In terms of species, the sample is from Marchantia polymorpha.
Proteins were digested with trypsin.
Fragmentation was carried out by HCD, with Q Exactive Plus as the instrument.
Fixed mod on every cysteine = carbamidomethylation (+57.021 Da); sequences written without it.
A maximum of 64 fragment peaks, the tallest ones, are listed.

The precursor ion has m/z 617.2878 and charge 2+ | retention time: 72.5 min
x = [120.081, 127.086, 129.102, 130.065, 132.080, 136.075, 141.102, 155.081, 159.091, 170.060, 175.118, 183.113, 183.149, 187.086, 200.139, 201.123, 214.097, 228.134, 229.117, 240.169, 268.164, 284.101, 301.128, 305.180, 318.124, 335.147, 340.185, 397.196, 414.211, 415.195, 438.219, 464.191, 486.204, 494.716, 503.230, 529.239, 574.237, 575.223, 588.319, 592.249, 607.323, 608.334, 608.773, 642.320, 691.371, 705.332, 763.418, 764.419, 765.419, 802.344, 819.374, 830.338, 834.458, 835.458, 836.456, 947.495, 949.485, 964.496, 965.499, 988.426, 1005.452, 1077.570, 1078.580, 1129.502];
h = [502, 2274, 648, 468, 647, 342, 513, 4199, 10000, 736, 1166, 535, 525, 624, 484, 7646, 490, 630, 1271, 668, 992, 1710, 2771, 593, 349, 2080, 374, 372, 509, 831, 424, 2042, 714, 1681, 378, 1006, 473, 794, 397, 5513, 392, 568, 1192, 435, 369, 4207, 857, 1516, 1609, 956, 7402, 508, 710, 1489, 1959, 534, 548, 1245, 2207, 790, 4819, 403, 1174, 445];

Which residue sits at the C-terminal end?
That is arginine (R).

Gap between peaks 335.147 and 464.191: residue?
A gap of 129.044 fits glutamate (E), residue mass 129.043.

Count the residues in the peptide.
9 residues long.

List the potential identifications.
DIWNIQECR [99%]

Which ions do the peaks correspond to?
159.091 immonium W, 175.118 y1, 200.139 int NI-CO, 201.123 a2, 228.134 int NI, 229.117 b2, 301.128 int WN, 318.124 y2-NH3, 335.147 y2, 414.211 int IWN, 415.195 b3, 464.191 y3, 494.716 y7-NH3(2+), 503.230 y7(2+), 529.239 b4, 574.237 y4-H2O, 575.223 y4-NH3, 592.249 y4, 608.773 p-NH3(2+), 642.320 b5, 705.332 y5, 802.344 y6-NH3, 819.374 y6, 988.426 y7-NH3, 1005.452 y7